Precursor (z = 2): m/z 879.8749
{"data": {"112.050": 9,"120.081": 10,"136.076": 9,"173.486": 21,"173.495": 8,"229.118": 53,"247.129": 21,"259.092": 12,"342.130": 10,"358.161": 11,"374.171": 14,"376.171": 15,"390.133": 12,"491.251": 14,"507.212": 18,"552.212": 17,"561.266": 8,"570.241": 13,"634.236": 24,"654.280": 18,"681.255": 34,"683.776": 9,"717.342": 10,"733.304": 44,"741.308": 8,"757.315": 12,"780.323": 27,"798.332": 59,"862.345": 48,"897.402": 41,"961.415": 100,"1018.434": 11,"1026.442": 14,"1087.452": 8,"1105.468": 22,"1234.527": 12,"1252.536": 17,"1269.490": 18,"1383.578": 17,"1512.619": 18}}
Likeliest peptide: EVPDEYEVGSFMEEV (very high, 99%)
Modifications: none; Calculated mass: 1757.7342 Da; Matched intensity: 80%; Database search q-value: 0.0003; Source protein: Dickkopf-related protein 3 (DKK3, Q9UBP4); Residues: 303-317; Residues the ladder does not order: E1-V2, P3-E5, E14-V15
What each peak is:
120.081: F immonium
136.076: Y immonium
229.118: b2
247.129: y2
259.092: int EE
342.130: int PDE
358.161: y3-H2O
376.171: y3
390.133: int MEE
507.212: y4
570.241: b5
634.236: int PDEYE
654.280: y5
733.304: b6
741.308: y6
780.323: y7-H2O
798.332: y7
862.345: b7
897.402: y8
961.415: b8
1018.434: b9
1026.442: y9
1087.452: b10-H2O
1105.468: b10
1234.527: b11-H2O
1252.536: b11
1383.578: b12
1512.619: b13

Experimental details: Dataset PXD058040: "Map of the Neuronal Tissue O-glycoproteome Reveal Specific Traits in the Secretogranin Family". Taxon: Homo sapiens. Serum-free conditioned medium was reduced, alkylated and trypsin-digested. GAG-glycopeptides were enriched by SAX, desalted, and depolymerised with chondroitinase ABC and/or heparinase II/III. Samples were run by nanoLC C18 on an Orbitrap Fusion in positive mode with stepped-energy HCD (20–40%). Recorded for this sample: strain: SH-SY5Y; material: conditioned culture medium (secretome); genotype: wild type; medium: serum-free RPMI. Proteins were subjected to digestion with trypsin. The fragmentation method was HCD, and the measurements were made on Orbitrap Fusion.